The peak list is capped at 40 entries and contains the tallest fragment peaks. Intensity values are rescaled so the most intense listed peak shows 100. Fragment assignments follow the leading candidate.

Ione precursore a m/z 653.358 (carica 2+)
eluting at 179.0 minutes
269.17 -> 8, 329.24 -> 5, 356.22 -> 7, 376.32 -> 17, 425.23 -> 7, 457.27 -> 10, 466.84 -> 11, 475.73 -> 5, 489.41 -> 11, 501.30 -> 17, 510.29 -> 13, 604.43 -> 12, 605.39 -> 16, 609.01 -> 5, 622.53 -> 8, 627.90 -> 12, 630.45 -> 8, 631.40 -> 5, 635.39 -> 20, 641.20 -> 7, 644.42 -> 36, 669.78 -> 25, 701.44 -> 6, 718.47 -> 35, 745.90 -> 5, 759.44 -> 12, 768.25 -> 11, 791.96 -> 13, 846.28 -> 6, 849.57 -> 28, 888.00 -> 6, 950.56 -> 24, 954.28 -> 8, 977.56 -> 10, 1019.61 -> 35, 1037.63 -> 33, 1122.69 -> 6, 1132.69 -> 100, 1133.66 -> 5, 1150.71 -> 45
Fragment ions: [(269.17, "y2"), (329.24, "b1"), (356.22, "y3"), (457.27, "y4"), (489.41, "y8²⁺"), (605.39, "b3"), (644.42, "precursor-H2O²⁺"), (701.44, "y6"), (718.47, "b4"), (849.57, "b5"), (950.56, "b6"), (977.56, "y8"), (1019.61, "b7-H2O"), (1037.63, "b7"), (1122.69, "a8"), (1132.69, "b8-H2O"), (1150.71, "b8")]
Interpretation: [TMT6plex]-VFELMTSLH (confident, 99%)
Mods: a TMT 6/10/11-plex tag on the N-terminus | Protein's organism: Homo sapiens | Cleavage: one end was not made by the enzyme | Order not fixed by the main ion series: F2-E3

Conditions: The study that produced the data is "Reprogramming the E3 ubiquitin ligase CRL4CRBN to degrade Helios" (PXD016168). Derived from Homo sapiens. The sample: run type: fraction series; strain: Jurkat; material: cells; health: T-cell acute lymphoblastic leukemia cell line; time: 4 hours; tmt channels: vehicle (DMSO) x3, ALV1 1 µM, ALV2 1 µM; fraction: 22. The enzyme used for digestion was trypsin. MS instrument: Orbitrap Fusion Lumos | fragmentation: CID. The fragment scans are low resolution (about ±0.5 m/z).